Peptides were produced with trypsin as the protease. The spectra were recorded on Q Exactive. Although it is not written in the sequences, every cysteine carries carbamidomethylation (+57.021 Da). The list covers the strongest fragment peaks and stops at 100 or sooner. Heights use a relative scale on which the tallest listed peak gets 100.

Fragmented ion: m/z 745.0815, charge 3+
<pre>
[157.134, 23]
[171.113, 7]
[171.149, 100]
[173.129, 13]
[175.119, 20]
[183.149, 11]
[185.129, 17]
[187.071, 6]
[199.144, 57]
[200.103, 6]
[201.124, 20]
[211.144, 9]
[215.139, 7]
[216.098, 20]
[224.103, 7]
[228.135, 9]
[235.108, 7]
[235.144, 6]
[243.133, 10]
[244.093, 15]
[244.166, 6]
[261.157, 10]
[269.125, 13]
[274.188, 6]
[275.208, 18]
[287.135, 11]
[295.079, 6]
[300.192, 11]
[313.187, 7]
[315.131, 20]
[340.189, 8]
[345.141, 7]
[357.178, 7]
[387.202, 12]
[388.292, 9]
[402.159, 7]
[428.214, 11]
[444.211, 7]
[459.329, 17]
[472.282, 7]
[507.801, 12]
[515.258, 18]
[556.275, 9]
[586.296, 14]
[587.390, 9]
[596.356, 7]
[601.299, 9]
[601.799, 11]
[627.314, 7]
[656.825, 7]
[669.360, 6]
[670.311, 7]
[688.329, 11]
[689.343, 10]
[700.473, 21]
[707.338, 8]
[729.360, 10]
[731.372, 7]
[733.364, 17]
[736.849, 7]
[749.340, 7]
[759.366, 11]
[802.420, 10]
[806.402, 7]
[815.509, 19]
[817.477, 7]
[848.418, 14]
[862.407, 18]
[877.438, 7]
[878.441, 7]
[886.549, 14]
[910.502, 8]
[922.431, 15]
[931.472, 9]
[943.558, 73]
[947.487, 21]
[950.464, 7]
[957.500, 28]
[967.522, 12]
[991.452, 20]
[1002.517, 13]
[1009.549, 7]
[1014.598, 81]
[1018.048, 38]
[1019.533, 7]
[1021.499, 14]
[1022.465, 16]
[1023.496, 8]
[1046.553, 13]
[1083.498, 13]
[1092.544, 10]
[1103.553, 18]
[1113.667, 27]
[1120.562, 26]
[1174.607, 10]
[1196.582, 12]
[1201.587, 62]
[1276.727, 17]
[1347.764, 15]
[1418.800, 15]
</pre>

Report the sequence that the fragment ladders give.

With a charge of 3+, the precursor at m/z 745.0815 amounts to 2232.223 Da as a neutral molecule.

y ladder, starting at 19.018 for water plus a proton, read from the C-terminus:
y2 275.208: +256.190 = possibly K + K
y3 388.292: +113.084 = L/I
y4 459.329: +71.037 = A
y5 587.390: +128.061 = Q
y6 700.473: +113.083 = L/I
y? 943.558: +243.085 = a mass that would fit D + Q, or E + N, or G + W
y? 1014.598: +71.040 = A
y? 1113.667: +99.069 = V
y? 1276.727: +163.060 = Y
y? 1347.764: +71.037 = A
y? 1418.800: +71.036 = A
From the last y ion to the whole peptide (MH+): 814.43 = a gap, not read here

b-ion ladder, read starting at the N-terminus, from a single proton (1.007):
b2 199.144: +198.137 = possibly V + V
b3 300.192: +101.048 = T
b? 957.500: +657.308 = a gap, not read here
b? 1120.562: +163.062 = Y

Joining the ladders at b 300.192 and y 1418.800: 515.25 = a gap, not read here

Together the steps give <198.137>T<515.25>AAYVA<243.085>LQAL<256.190>, with each open stretch written as its mass. L is written for L/I.

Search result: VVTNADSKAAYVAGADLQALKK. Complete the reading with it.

- VV: calculated 198.137, observed 198.137
- NADSK: calculated 515.234, observed 515.25
- GAD: calculated 243.086, observed 243.085
- KK: calculated 256.190, observed 256.190
Total: 2232.211 Da calculated, 2232.223 Da from the precursor.

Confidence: 99%
Peak assignments:
171.149  a2
1014.598  y10
943.558  y9
199.144  b2
1018.048  y20²⁺
957.500  b10
1113.667  y11
1120.562  b11
157.134  internal AL-CO
700.473  y6
216.098  internal TN
315.131  internal AGAD
201.124  internal VT
275.208  y2
1276.727  y12
185.129  internal AL
459.329  y4
1347.764  y13
244.093  internal GAD
1418.800  y14
173.129  internal VT-CO
269.125  internal TNA-H2O
967.522  y19²⁺
507.801  y10²⁺
428.214  internal ADLQ
300.192  b3
287.135  internal TNA
388.292  y3
587.390  y5
228.135  internal VAG
910.502  y18²⁺
313.187  internal LQA
472.282  y9²⁺
357.178  internal DLQ
670.311  b7-NH3
235.108  internal AY
171.113  internal VA
200.103  internal QA
187.071  internal AD